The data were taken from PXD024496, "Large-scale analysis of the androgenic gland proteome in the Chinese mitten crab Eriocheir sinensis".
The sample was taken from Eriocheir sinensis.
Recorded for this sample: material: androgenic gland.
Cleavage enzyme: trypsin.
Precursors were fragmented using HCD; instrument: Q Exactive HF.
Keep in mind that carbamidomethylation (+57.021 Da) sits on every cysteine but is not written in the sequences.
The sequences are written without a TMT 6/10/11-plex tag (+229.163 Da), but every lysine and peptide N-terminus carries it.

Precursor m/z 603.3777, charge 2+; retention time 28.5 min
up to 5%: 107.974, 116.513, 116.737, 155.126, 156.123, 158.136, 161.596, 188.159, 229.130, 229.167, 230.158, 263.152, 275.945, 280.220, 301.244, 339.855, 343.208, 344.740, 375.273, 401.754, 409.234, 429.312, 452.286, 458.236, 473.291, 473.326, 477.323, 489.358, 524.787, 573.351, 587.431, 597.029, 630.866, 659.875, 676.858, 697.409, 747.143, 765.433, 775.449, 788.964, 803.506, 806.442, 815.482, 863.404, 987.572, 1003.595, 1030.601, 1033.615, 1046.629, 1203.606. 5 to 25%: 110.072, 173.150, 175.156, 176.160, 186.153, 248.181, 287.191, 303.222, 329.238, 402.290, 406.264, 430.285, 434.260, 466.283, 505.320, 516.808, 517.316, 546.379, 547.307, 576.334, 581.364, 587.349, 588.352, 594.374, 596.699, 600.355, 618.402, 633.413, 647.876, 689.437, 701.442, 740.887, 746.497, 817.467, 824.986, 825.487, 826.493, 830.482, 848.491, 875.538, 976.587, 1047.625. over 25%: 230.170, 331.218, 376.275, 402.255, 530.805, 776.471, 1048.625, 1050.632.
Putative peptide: TVSALEK (confident)
Elemental formula: C48[13C]8H98N10[15N]2O16
Calculated monoisotopic mass: 1204.7433 Da
Mass error: -2.0 ppm
Share of listed intensity explained: 41%
From protein: Elongation factor 1-delta protein (J7F7A4)
Residues: 87-93
Neutral mass: 1204.741 Da
Fragment assignments: 376.275 is y1, 505.320 is y2, 618.402 is y3, 689.437 is y4, 776.471 is y5, 875.538 is y6, 331.218 is b1, 430.285 is b2, 517.316 is b3, 588.352 is b4, 701.442 is b5, 830.482 is b6, 303.222 is a1, 402.290 is a2, 594.374 is precursor-H2O++, 230.170 is intact tag